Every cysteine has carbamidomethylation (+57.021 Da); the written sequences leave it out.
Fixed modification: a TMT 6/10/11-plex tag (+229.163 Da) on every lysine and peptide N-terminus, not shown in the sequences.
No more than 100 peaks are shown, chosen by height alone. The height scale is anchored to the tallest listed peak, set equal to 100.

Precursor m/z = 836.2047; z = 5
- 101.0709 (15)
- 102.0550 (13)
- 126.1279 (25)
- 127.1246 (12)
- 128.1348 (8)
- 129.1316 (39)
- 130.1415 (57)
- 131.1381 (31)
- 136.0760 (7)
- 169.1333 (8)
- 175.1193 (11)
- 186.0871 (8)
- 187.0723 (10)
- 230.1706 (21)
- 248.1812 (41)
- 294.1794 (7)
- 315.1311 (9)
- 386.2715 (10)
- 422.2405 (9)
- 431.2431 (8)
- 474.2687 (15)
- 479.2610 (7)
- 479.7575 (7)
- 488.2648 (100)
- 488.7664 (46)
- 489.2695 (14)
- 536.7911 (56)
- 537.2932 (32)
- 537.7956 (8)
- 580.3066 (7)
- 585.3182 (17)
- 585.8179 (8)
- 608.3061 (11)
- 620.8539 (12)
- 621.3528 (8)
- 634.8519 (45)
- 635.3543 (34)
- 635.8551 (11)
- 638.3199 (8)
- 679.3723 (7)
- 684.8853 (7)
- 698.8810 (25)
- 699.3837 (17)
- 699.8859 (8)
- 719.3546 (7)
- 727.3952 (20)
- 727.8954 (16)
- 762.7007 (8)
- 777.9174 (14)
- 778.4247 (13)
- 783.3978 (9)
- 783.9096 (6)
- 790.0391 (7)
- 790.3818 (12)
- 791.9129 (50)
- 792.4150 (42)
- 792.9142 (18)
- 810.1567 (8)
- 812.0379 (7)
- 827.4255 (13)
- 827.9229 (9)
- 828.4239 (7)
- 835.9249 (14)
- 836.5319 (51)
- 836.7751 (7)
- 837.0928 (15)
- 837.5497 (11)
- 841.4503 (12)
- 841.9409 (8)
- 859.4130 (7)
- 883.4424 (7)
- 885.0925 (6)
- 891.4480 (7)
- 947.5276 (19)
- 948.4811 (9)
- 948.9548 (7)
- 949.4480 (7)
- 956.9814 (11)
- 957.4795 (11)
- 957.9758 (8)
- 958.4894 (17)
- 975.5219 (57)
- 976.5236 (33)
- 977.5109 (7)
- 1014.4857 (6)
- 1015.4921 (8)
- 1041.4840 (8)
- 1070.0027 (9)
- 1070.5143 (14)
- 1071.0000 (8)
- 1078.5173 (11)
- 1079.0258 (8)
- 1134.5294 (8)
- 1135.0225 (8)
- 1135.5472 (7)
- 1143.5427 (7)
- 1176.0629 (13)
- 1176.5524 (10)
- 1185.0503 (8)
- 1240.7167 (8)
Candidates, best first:
- RPQYSNPPVQGEVM[Oxidation]EGADNQGAGEQGRPVRQNM[Oxidation]YR (very likely, 90%)
Molecular formula: C170[13C]4H275N56[15N]O59S2; Calculated mass: 4175.9817 Da; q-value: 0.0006; Protein's organism: Mus musculus; Observed mass: 4175.987 Da
Peaks accounted for:
y1: 175.12
b1: 386.27
b5 2+: 431.24
b6: 975.52
b6 2+: 488.26
b7 2+: 536.79
b8 2+: 585.32
b9 2+: 634.85
b10 2+: 698.88
b11 2+: 727.40
b12 2+: 791.91
b13 2+: 841.45
y10-NH3 2+: 638.32
y15-NH3 2+: 859.41
b5-H2O 2+: 422.24
b6-NH3: 958.49
b6-H2O 2+: 479.26
b12-NH3 2+: 783.40
a6: 947.53
int QG: 186.09
int GE: 187.07
int PPV: 294.18
int QGE: 315.13
int PPVQGE: 608.31
Imm-Q: 101.07
Imm-E: 102.06
Imm-Y: 136.08
intact tag: 230.17
reporter: 126.13
reporter: 127.12
reporter: 128.13
reporter: 129.13
reporter: 130.14
reporter: 131.14
b6 2+ isotope: 488.77
b6 2+ 2nd isotope: 489.27
b7 2+ isotope: 537.29
b7 2+ 2nd isotope: 537.80
b8 2+ isotope: 585.82
b9 2+ isotope: 635.35
b9 2+ 2nd isotope: 635.86
b10 2+ isotope: 699.38
b10 2+ 2nd isotope: 699.89
b11 2+ isotope: 727.90
b12 2+ isotope: 792.42
b12 2+ 2nd isotope: 792.91
b6 isotope: 976.52

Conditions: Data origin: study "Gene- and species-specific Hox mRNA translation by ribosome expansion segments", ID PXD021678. This one is from Mus musculus. Conditions of this sample: strain: C3H/10T1/2; material: cell lysate; extract: 4xS1m aptamer RNA pulldown, RNase A eluate. Digested with trypsin. The mass spectrometer used was LTQ Orbitrap Elite, with HCD as the fragmentation method.